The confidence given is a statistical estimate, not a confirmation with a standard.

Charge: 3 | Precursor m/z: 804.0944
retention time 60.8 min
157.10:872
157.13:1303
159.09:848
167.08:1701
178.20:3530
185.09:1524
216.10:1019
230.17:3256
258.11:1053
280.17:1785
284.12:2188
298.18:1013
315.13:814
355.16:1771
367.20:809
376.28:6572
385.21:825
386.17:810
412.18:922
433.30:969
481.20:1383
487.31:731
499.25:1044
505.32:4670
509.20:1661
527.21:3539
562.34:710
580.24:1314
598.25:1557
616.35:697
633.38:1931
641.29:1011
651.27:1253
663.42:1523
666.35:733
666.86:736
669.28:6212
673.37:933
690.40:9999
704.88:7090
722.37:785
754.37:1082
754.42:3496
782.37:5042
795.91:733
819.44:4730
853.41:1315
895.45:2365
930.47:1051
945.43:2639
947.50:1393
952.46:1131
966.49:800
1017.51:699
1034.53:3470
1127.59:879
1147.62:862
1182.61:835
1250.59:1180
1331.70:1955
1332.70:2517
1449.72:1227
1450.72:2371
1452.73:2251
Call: AIPGEAGDAAILPSLSQEGQEK(tmt)
Certainty: 99%
Also possible: none found
Calculated monoisotopic mass: 2409.2590 Da | Mass error: +1.0 ppm | Bonds covered: 12 of 21 | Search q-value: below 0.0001 | Protein match: Regulator of microtubule dynamics protein 3 (Rmdn3, Q3UJU9) | Location: 68-89 | Taxon: Mus musculus | Precursor neutral mass: 2409.261 Da
Identified fragments: 376.28 [y1] | 505.32 [y2] | 633.38 [y3] | 690.40 [y4] | 819.44 [y5] | 947.50 [y6] | 1034.53 [y7] | 1147.62 [y8] | 1331.70 [y10] | 666.35 [y10^2] | 782.37 [b9] | 853.41 [b10] | 966.49 [b11] | 487.31 [y2-H2O] | 616.35 [y3-NH3] | 673.37 [y4-NH3] | 930.47 [y6-NH3] | 1017.51 [y7-NH3] | 157.13 [a2] | 754.37 [a9] | 258.11 [int. GEA] | 280.17 [int. LPS-H2O] | 284.12 [int. PGE] | 298.18 [int. LPS] | 315.13 [int. QEG] | 355.16 [int. PGEA] | 385.21 [int. PSLS] | 412.18 [int. PGEAG] | 527.21 [int. PGEAGD] | 230.17 [tag ion] | 666.86 [y10^2 isotope] | 1332.70 [y10 isotope]

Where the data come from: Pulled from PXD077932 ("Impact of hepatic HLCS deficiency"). Sample organism: Mus musculus. Sample details: run type: fraction series; material: liver; genotype: Hlcs floxed; time: 24 h fasted; tmt mix: eGFP-injected control and iCre-injected Hlcs liver knockout; fraction: 21. Protease: trypsin. The fragmentation method was HCD, and the measurements were made on Orbitrap Fusion Lumos.